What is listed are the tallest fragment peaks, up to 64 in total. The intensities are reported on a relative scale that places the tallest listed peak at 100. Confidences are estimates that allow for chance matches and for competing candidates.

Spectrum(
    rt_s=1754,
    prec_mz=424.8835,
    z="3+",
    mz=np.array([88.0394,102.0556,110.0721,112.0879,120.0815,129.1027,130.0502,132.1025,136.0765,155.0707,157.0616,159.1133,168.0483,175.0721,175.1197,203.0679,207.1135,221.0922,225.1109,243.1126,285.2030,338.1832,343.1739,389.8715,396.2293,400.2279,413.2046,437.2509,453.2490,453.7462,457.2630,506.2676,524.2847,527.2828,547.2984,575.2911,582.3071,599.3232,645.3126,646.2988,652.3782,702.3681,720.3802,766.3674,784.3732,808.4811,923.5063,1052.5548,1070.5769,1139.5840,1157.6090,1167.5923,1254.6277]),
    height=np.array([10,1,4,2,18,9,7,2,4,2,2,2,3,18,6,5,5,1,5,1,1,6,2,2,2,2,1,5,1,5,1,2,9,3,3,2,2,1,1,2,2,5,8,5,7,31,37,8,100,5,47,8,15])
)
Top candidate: DSFDRKSVYR - 0.99
PTMs: none | Formula: C55H85N17O18 | Intensity explained: 71% | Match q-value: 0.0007 | From protein: Melanophilin (MLPH, Q9BV36) | Location: 563-572 | Protein's organism: Homo sapiens | Measured neutral mass: 1271.629 Da
Fragment annotation: 1070.5769: y8, 1157.6090: y9, 923.5063: y7, 808.4811: y6, 120.0815: imm F, 175.0721: a2, 88.0394: a1, 524.2847: y4, 338.1832: y2, 175.1197: y1, 203.0679: b2, 453.7462: y7-NH3^2+, 437.2509: y3, 136.0765: imm Y, 527.2828: y8-NH3^2+, 547.2984: int. FDRK, 652.3782: y5, 396.2293: y6-NH3^2+, 112.0879: imm R-NH3, 453.2490: y7-H2O^2+, 285.2030: int. RK

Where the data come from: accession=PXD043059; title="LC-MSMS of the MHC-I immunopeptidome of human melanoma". Sample source (organism): Homo sapiens. Experimental condition: extract: MHC class I immunoprecipitated peptides. Take into account that no protease digestion was applied to these peptides. Mass spectrometer used: orbitrap.